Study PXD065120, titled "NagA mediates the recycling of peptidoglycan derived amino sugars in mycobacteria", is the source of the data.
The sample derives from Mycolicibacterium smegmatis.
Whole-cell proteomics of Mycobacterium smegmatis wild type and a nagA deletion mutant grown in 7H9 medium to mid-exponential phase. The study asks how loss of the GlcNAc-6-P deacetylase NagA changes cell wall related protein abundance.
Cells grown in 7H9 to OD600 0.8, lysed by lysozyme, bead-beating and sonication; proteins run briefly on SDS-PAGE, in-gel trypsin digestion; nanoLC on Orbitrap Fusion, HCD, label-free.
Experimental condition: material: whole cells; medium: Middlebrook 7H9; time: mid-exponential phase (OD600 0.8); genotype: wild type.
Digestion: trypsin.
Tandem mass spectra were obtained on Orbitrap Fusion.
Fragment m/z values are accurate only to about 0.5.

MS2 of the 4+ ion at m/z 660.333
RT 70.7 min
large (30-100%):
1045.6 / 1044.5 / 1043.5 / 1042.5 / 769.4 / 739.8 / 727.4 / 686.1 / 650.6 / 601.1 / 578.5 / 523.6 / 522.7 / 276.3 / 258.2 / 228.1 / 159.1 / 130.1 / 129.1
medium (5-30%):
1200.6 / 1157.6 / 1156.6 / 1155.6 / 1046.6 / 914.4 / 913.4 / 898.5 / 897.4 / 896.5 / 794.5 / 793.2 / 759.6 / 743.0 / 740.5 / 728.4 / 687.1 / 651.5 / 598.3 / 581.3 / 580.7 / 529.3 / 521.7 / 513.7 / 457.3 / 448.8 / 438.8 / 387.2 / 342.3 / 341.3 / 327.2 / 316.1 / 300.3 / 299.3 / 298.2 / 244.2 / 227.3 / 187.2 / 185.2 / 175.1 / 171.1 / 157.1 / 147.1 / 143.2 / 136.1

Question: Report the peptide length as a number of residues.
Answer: It has 24 residues.

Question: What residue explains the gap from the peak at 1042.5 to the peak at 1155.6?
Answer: Gap 113.1: leucine or isoleucine (L/I), residue mass 113.1.

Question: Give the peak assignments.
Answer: {"y1 +K": 147.1, "y2 +E": 276.3, "y9": 1044.5, "y11 +GV": 1200.6, "y11++": 601.1, "y12++ +V": 650.6, "y13++ +A": 686.1, "b2 +TR": 258.2, "b3 +E": 387.2, "b6 +PGG": 598.3, "b7 +E": 727.4, "b8 +W": 913.4, "b8++": 457.3, "b9 +E": 1042.5, "b9++": 521.7, "b10 +L": 1155.6, "b10++": 578.5, "y1-H2O": 129.1, "b6-NH3": 581.3, "b8-NH3": 896.5, "immonium W": 159.1, "b7 isotope": 728.4, "b9 isotope": 1043.5, "y9 isotope": 1045.6}

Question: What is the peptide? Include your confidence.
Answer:
- TREPGGEWELLAVGVPGDREVDEK [0.99]

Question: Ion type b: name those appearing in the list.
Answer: b2, b3, b6, b7, b8, b9 and b10.